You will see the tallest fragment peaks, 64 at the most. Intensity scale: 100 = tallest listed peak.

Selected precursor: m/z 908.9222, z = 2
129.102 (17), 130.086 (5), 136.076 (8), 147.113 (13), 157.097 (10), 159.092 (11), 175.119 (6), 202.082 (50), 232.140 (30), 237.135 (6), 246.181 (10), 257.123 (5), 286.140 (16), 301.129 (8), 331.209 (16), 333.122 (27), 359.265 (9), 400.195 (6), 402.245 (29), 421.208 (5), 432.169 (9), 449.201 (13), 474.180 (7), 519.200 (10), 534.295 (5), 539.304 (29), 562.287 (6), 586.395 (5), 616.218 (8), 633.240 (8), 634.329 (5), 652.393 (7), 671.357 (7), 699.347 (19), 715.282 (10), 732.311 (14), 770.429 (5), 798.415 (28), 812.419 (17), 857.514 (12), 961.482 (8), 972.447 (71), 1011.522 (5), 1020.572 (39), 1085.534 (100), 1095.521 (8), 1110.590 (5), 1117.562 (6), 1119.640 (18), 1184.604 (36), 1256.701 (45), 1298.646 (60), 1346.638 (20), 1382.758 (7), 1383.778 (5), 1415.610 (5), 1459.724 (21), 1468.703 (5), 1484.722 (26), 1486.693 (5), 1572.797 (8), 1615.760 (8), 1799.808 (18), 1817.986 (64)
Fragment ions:
mz,ion
175.119,y1
232.140,y2
331.209,y3
402.245,y4
539.304,y5
652.393,y6
812.419,y7
972.447,y8
1085.534,y9
1184.604,y10
1298.646,y11
1484.722,y12
1615.760,y13
202.082,b2
333.122,b3
519.200,b4
633.240,b5
732.311,b6
1415.610,b11
616.218,b5-NH3
715.282,b6-NH3
129.102,int. VG-CO
157.097,int. VG
301.129,int. WN
400.195,int. WNV
432.169,int. NMW
159.092,immonium W
Top candidate: SNMWNVIC(cam)C(cam)IHAVGR
P(correct): 99%
Theoretical neutral mass: 1815.8331 Da
Share of listed intensity explained: 57%
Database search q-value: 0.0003
Protein match: Calponin-homology (CH) domain-containing protein (NEMVEDRAFT_v1g88915, A7RPB8)
Protein positions: 116-130
Neutral mass: 1815.830 Da

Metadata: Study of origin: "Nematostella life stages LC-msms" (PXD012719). The sample comes from Nematostella vectensis. Proteolytic enzyme: trypsin. Which instrument? Q Exactive. These are deconvoluted peaks, so an ion of higher charge, the precursor included, can appear at its 1+ m/z.